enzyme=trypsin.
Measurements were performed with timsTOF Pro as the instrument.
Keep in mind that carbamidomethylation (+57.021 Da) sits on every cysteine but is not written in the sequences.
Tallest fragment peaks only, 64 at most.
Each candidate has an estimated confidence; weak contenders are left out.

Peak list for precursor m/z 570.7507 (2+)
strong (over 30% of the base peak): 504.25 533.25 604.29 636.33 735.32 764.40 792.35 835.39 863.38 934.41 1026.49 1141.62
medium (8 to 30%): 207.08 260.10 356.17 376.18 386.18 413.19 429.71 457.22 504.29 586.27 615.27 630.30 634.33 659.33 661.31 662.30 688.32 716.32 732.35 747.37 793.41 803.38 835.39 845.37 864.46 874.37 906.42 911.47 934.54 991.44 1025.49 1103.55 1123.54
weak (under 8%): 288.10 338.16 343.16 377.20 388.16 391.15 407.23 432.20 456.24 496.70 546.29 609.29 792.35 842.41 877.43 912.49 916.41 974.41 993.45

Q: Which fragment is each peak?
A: b3 +FTH = 386.18; b4 +F = 533.25; b5 +A = 604.29; b6 +M = 735.32; b7 +G = 792.35; b8 +A = 863.38; b8^2+ = 432.20; b9 +A = 934.41; b10 +G = 991.44; y3-H2O = 260.10; b5-H2O = 586.27; b8-H2O = 845.37; b9-H2O = 916.41; a8 = 835.39; int. HFA = 356.17; int. THFA = 457.22

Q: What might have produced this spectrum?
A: FTHFAMGAAGM
ID confidence: 0.99

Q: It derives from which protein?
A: 3-oxoacyl-[acyl-carrier-protein] synthase 2 (Amuc_1327, B2UKM8), residues 75 to 85.

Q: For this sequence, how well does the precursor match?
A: Calculated m/z 570.7519 implies an error of -2.1 ppm.

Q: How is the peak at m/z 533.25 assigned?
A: m/z: 533.25 | Ion: b4 | Description: the first 4 residues (FTHF), charge 1+

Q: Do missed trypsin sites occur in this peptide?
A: No, none.